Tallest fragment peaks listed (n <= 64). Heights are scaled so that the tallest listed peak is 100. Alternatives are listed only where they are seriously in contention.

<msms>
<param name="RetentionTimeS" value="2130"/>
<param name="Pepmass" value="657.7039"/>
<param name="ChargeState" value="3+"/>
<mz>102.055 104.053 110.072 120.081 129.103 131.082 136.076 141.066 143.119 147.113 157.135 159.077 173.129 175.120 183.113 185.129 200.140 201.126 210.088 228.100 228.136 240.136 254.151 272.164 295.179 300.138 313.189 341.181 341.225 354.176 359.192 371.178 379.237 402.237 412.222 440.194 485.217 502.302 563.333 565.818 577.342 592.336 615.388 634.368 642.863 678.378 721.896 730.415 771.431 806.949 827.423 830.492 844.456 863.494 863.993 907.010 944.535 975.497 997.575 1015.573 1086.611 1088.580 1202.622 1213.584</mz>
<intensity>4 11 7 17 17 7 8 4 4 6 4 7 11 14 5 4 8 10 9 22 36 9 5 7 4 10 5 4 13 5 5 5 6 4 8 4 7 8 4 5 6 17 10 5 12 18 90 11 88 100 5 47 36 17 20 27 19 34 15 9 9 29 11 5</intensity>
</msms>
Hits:
* GTSLAVSAMRPEALAELVR	90%
PTMs: none | Molecular formula: C84H147N25O27S | Mass error: +14.2 ppm | Explained intensity: 54% | From protein: Aspartyl/glutamyl-tRNA(Asn/Gln) amidotransferase subunit B (gatB, Q72AV5) | Precursor neutral mass: 1970.090 Da | Order not shown by the fragments: G1-T2, P11-V18
Peak identities: 175.12 -> y1, 997.58 -> y9, 577.34 -> y10(2+), 642.86 -> y11(2+), 678.38 -> y12(2+), 721.90 -> y13(2+), 771.43 -> y14(2+), 806.95 -> y15(2+), 863.49 -> y16(2+), 907.01 -> y17(2+), 159.08 -> b2, 359.19 -> b4, 141.07 -> b2-H2O, 228.10 -> b3-H2O, 341.18 -> b4-H2O, 412.22 -> b5-H2O, 131.08 -> a2, 157.14 -> internal-LA-CO, 173.13 -> internal-SL-CO, 183.11 -> internal-SL-H2O, 185.13 -> internal-LA, 201.13 -> internal-SL, 254.15 -> internal-SLA-H2O, 272.16 -> internal-SLA, 102.06 -> imm(E), 104.05 -> imm(M), 863.99 -> y16(2+) 13C
Probably mixed in: MPAANPVAFLAGR (2+), giving 300.14 -> b3, 371.18 -> b4, 485.22 -> b5, 563.33 -> y5, 634.37 -> y6, 830.49 -> y8, 944.54 -> y9, 1015.57 -> y10, 1086.61 -> y11

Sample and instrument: The study's record names Nitratidesulfovibrio vulgaris str. Hildenborough and Methanococcus maripaludis S2. Sample details: material: whole cells; medium: CCMA medium, anaerobic, 37 °C; time: stationary phase. The digestion used trypsin. These are HCD spectra acquired on Orbitrap Exploris 480.